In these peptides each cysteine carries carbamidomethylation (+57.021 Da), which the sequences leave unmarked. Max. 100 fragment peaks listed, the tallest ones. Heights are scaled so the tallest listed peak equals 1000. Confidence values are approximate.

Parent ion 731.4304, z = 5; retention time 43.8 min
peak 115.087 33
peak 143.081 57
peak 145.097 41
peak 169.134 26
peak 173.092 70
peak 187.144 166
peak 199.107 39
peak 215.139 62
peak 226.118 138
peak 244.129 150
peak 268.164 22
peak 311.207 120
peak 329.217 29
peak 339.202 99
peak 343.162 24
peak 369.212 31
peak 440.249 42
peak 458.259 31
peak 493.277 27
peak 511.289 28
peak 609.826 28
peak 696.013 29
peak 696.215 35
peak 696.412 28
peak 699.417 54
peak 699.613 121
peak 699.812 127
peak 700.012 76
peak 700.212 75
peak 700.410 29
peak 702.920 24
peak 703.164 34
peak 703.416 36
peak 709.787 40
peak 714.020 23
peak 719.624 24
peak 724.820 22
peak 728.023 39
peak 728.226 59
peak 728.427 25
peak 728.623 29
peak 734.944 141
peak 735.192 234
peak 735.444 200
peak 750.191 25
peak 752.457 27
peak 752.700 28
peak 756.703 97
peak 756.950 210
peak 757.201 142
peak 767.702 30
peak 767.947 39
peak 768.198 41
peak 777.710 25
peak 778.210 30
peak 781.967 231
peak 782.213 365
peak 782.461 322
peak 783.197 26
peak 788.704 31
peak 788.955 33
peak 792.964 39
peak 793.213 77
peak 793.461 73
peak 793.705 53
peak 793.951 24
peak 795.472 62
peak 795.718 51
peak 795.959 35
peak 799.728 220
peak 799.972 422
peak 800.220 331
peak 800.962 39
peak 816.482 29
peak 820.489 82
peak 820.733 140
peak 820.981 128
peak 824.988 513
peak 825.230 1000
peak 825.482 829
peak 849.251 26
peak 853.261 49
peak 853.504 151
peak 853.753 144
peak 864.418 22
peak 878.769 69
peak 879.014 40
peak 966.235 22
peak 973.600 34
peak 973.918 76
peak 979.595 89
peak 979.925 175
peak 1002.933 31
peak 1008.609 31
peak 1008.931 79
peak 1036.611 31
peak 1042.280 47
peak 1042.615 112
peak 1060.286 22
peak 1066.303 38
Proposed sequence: AATITATSPGALWGLDRVTFRRIIVKNNAKKRK (60%); or another sequence or form (40%)
Assignments: 115.087 (a2) | 143.081 (b2) | 226.118 (b3-H2O) | 244.129 (b3) | 339.202 (b4-H2O) | 440.249 (b5-H2O) | 458.259 (b5) | 511.289 (b6-H2O) | 709.787 (y17+++) | 728.023 (parent-NH3^5) | 728.226 (parent-NH3^5 M+1) | 728.427 (parent-NH3^5 M+2) | 728.623 (parent-NH3^5 M+3) | 979.595 (y25+++) | 979.925 (y25+++ M+1) | 1008.609 (y26+++) | 1042.280 (y27+++) | 1042.615 (y27+++ M+1)

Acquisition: Species sampled: Homo sapiens. The sample was digested using trypsin. Fragmentation was carried out by HCD.